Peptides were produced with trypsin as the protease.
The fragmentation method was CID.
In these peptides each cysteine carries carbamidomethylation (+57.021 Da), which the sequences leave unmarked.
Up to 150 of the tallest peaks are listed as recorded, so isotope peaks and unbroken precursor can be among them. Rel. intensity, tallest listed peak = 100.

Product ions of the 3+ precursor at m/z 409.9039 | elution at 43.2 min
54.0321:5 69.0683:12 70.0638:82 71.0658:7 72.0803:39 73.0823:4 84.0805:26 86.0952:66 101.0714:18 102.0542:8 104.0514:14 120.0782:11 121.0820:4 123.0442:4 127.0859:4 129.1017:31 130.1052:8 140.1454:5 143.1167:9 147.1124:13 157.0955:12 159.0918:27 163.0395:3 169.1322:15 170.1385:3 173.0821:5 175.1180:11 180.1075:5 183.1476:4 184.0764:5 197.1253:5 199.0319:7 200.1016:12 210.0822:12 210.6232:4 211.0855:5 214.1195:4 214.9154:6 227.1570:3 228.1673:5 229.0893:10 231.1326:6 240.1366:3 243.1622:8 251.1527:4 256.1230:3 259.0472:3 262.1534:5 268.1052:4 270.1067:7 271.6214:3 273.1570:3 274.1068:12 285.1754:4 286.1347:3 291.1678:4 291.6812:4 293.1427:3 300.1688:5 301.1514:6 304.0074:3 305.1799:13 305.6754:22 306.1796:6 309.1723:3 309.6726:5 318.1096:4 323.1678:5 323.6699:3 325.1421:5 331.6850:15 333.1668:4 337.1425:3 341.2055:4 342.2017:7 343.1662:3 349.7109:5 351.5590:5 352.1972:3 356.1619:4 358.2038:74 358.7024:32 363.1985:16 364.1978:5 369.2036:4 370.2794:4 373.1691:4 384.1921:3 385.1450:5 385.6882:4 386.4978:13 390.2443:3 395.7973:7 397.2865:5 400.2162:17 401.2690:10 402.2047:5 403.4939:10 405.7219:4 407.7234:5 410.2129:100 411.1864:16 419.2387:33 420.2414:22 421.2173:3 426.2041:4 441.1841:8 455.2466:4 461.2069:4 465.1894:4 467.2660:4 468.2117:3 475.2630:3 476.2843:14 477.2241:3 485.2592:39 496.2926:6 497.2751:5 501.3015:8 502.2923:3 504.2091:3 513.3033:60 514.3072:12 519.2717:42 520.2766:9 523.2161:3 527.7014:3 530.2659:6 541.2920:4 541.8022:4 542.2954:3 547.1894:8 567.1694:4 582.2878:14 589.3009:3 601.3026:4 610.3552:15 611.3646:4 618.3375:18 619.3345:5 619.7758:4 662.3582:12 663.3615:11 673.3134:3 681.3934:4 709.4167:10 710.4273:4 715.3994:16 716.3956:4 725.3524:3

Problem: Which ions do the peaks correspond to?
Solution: 147.1124 (y1) | 305.1799 (y3) | 519.2717 (y5) | 618.3375 (y6) | 309.6726 (y6^2+) | 715.3994 (y7) | 358.2038 (y7^2+) | 228.1673 (b2) | 400.2162 (b4) | 513.3033 (b5) | 610.3552 (b6) | 305.6754 (b6^2+) | 709.4167 (b7) | 541.2920 (b11^2+) | 129.1017 (y1-H2O) | 231.1326 (y2-NH3) | 402.2047 (y4-H2O) | 169.1322 (int. PV-CO) | 197.1253 (int. PV) | 373.1691 (int. VDGT) | 70.0638 (imm(P)) | 72.0803 (imm(V)) | 84.0805 (imm(K-NH3)) | 86.0952 (imm(L/I)) | 71.0658 (imm(P) isotope) | 73.0823 (imm(V) isotope) | 130.1052 (y1-H2O isotope) | 306.1796 (b6^2+ isotope) | 358.7024 (y7^2+ isotope) | 514.3072 (b5 isotope) | 520.2766 (y5 isotope)

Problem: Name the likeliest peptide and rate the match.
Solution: KVN[Deamidated]GIPVVDGTK [probable, 95%]

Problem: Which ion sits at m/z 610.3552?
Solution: The ion at m/z 610.3552 is b6, corresponding to the first 6 residues (KVNGIP), charge 1+.

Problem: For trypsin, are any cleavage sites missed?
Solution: Missed cleavages: 1; C-terminal to K1.